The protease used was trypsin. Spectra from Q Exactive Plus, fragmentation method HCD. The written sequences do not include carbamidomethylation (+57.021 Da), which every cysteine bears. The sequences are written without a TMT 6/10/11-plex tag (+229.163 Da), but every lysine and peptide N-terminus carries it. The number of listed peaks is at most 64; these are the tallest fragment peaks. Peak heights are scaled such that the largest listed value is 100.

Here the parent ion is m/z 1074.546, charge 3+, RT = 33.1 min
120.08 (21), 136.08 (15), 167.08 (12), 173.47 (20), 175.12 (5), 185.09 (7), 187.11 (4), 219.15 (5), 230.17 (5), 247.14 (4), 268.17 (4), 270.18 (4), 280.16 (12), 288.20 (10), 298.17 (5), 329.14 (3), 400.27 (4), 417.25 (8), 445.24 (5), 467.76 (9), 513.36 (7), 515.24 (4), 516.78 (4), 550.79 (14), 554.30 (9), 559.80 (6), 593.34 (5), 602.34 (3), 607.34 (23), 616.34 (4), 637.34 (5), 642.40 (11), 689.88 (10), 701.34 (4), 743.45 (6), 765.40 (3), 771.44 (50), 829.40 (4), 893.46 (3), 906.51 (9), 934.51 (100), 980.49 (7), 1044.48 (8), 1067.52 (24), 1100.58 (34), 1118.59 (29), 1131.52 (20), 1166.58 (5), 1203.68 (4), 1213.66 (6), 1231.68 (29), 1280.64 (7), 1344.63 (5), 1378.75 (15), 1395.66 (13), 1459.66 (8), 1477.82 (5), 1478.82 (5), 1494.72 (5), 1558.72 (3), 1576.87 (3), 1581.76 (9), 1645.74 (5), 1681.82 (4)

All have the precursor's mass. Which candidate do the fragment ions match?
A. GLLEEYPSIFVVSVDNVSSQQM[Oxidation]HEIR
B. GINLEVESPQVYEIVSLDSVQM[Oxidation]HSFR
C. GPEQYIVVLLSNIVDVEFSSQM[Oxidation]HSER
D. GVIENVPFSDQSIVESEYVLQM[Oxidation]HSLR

Choice A (GLLEEYPSIFVVSVDNVSSQQM[Oxidation]HEIR).

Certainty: 99%
Peak annotations: imm(F) at 120.08, imm(Y) at 136.08, PS-H2O internal at 167.08, y_1 at 175.12, PS internal at 185.09, VS internal at 187.11, FV-CO internal at 219.15, whole tag at 230.17, FV internal at 247.14, PSI-H2O internal at 280.16, y_2 at 288.20, PSI internal at 298.17, VDN internal at 329.14, b_2 at 400.27, y_3 at 417.25, PSIF internal at 445.24, b_3 at 513.36, y_4 at 554.30, y_5-CH4SO at 637.34, b_4 at 642.40, y_5 at 701.34, a_5 at 743.45, y_6-CH4SO at 765.40, b_5 at 771.44, y_6 at 829.40, y_7-CH4SO at 893.46, a_6 at 906.51, b_6 at 934.51, y_8-CH4SO at 980.49, y_8 at 1044.48, y_9-CH4SO at 1067.52, b_8-H2O at 1100.58, b_8 at 1118.59, y_9 at 1131.52, y_10-CH4SO at 1166.58, a_9 at 1203.68, b_9-H2O at 1213.66, b_9 at 1231.68, y_11-CH4SO at 1280.64, y_11 at 1344.63, b_10 at 1378.75, y_12-CH4SO at 1395.66, y_12 at 1459.66, y_13-CH4SO at 1494.72, y_13 at 1558.72, b_12 at 1576.87, y_14-CH4SO at 1581.76, y_14 at 1645.74